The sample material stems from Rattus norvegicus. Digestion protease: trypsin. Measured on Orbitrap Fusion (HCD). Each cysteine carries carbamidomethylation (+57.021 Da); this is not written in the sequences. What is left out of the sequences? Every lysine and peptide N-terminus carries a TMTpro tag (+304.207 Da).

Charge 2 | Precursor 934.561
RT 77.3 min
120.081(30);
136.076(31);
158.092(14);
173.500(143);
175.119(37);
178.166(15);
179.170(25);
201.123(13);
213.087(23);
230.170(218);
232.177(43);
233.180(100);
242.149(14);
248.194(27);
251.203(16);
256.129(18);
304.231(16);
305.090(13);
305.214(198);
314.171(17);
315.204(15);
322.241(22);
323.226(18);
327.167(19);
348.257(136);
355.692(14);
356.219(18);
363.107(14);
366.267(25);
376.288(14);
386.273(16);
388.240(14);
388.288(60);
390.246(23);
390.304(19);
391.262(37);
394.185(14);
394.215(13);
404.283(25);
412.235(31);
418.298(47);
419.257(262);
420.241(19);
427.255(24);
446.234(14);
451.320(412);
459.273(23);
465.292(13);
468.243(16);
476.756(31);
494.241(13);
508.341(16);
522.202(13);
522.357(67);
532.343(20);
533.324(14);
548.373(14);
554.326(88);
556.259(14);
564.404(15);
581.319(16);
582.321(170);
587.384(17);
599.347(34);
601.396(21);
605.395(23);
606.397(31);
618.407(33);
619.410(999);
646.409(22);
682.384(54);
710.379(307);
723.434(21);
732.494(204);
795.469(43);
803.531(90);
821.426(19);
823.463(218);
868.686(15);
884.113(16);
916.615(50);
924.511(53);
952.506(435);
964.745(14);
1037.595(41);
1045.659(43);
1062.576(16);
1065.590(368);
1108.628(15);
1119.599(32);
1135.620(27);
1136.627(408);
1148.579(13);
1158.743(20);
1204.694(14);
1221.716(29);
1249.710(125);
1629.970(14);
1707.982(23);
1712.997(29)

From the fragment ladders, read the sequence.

The precursor appears at m/z 934.561 with charge 2+; its neutral mass is 1867.107 Da.

y series, C-terminal end first, starting from the mass of water plus a proton (19.018):
y1 451.320: +432.302 = K(+304.21)
y2 522.357: +71.037 = A
y3 619.410: +97.053 = P
y4 732.494: +113.084 = L/I
y5 803.531: +71.037 = A
y6 916.615: +113.084 = L/I
y7 1045.659: +129.044 = E
y8 1158.743: +113.084 = L/I
The last y ion falls 709.37 short of MH+, which corresponds to a stretch that the mass alone does not identify

b fragments, read from the N-terminus, starting with one proton (1.007):
b1 419.257: +418.250 = N with the terminal +304.21
b2 582.321: +163.064 = Y
b3 710.379: +128.058 = Q
b4 823.463: +113.084 = L/I
b5 952.506: +129.043 = E
b6 1065.590: +113.084 = L/I
b7 1136.627: +71.037 = A
b8 1249.710: +113.083 = L/I
From the last b ion up to MH+ less water: 600.39 = a stretch that the mass alone does not identify

We match the spectrum to NYQLELALPAK, calculated mass 1867.106 Da. Note that the steps do not separate L from I.

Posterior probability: 99%
Annotated peaks: imm Y = 136.076, int QL = 242.149, tag ion = 305.214, int ELA = 314.171, int LEL = 356.219, a1 = 391.262, b1 = 419.257, int LELA = 427.255, y1 = 451.320, y2 = 522.357, a2 = 554.326, b2 = 582.321, y3-H2O = 601.396, y3 = 619.410, a3 = 682.384, b3 = 710.379, y4 = 732.494, a4 = 795.469, y5 = 803.531, b4 = 823.463, y6 = 916.615, a5 = 924.511, b5 = 952.506, a6 = 1037.595, y7 = 1045.659, b6 = 1065.590, a7 = 1108.628, b7-NH3 = 1119.599, b7 = 1136.627, y8 = 1158.743, a8 = 1221.716, b8 = 1249.710